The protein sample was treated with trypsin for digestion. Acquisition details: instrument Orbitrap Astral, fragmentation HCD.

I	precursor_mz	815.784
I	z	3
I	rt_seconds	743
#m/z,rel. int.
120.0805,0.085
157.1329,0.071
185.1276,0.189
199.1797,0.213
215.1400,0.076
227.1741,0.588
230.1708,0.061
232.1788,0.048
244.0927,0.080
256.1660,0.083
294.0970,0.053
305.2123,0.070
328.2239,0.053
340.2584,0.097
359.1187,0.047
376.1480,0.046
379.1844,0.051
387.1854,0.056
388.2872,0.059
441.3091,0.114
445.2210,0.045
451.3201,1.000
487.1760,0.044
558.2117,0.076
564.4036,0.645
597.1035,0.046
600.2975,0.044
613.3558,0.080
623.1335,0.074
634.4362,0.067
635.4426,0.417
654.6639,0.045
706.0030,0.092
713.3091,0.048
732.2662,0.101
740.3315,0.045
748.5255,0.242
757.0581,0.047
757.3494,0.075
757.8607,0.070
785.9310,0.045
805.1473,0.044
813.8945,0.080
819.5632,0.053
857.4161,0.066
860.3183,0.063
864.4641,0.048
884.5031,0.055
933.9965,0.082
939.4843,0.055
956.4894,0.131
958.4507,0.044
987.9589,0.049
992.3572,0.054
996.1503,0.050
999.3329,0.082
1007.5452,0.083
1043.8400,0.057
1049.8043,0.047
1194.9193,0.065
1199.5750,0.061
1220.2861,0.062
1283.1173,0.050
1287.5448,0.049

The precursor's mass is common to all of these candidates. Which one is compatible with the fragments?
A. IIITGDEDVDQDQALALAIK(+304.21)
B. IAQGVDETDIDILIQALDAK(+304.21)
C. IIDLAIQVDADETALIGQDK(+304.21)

The answer is A. Matched b and y ion counts: 12 for A, 2 for B and 2 for C.

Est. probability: 0.99
Assigned peaks:
451.3201,y1
564.4036,y2
635.4426,y3
748.5255,y4
819.5632,y5
227.1741,b2
340.2584,b3
441.3091,b4
613.3558,b6
857.4161,b8
956.4894,b9
1199.5750,b11
199.1797,a2
157.1329,int AL-CO
185.1276,int AL
215.1400,int IT
244.0927,int DQ
256.1660,int ALA
328.2239,int IIT
359.1187,int DQD
387.1854,int ITGD
487.1760,int DQDQ
305.2123,cleaved tag